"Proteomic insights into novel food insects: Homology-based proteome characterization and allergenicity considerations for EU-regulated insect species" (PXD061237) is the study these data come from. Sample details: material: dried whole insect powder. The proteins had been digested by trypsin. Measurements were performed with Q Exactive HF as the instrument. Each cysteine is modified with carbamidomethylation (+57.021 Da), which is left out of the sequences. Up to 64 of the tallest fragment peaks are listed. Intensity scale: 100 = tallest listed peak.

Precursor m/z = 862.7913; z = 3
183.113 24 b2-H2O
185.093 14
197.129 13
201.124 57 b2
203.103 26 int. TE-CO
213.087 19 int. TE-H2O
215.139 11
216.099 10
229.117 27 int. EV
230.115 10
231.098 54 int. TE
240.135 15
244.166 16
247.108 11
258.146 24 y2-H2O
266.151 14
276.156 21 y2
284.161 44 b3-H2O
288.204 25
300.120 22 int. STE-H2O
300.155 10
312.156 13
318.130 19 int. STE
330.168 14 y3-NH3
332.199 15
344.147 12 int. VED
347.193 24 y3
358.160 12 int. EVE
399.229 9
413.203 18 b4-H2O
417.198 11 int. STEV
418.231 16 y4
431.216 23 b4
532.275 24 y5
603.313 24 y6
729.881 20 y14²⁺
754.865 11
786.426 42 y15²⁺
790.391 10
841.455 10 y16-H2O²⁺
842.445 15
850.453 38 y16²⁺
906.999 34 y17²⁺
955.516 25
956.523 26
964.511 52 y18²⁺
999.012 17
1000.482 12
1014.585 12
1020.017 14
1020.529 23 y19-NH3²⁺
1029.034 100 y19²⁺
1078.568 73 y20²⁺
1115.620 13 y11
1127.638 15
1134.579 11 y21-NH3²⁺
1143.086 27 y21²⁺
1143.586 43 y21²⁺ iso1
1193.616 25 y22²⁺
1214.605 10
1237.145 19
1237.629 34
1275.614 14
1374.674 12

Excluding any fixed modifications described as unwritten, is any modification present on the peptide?
None to report.

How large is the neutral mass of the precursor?
The value is 2585.352 Da, the product of (m/z − 1.00728) and 3.

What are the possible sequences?
LSTEVEDLQLEVDRATALANAAEK
Certainty: 99%

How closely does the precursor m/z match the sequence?
The calculated value is m/z 862.7801, and the resulting error is +13.0 ppm.

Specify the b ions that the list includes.
b2 and b4.

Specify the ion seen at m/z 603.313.
The ion y6 accounts for m/z 603.313: the last 6 residues (ANAAEK), charge 1+.